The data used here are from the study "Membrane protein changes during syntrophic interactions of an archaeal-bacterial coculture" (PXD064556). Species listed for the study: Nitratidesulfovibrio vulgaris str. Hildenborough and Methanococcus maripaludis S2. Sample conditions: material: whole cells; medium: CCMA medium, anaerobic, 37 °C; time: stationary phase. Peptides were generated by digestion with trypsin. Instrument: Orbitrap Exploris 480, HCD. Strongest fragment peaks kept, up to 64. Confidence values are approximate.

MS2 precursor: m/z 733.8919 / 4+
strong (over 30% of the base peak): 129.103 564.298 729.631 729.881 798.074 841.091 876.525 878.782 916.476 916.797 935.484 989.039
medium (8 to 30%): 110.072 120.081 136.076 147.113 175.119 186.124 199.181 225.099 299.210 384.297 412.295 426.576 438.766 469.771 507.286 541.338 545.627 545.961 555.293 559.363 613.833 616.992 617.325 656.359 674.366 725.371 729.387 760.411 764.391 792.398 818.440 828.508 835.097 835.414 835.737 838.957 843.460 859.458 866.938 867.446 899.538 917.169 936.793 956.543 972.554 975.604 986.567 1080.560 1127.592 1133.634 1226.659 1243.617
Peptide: KGLIETAQNEVDDIERQYRDGIITR
Assignment confidence: very high
Formula: C124H206N38O44; Share of listed intensity explained: 51%; Cleavages seen: 12 of 24; Observed mass: 2931.538 Da; Order not shown by the fragments: A7-E10, V11-D12, I14-E15, R16-D20, G21-T24
Assignments:
175.119  y1
559.363  y5
426.576  y10+++
760.411  y12++
507.286  y12+++
545.627  y13+++
616.992  y15+++
764.391  y19+++
798.074  y20+++
841.091  y21+++
878.782  y22+++
916.476  y23+++
935.484  y24+++
186.124  b2
299.210  b3
412.295  b4
541.338  b5
866.938  y14-NH3++
384.297  a4
729.387  p-H2O++++
729.631  p-NH3++++
136.076  imm(Y)
545.961  y13+++ isotope
617.325  y15+++ isotope
729.881  p-NH3++++ isotope
867.446  y14-NH3++ isotope
Likely also present: EQFRIPINEVVPYIKDKL, charge 3, m/z 734.42; its peaks: b5 674.366, y7 876.525, b9 1127.592, b10 1226.659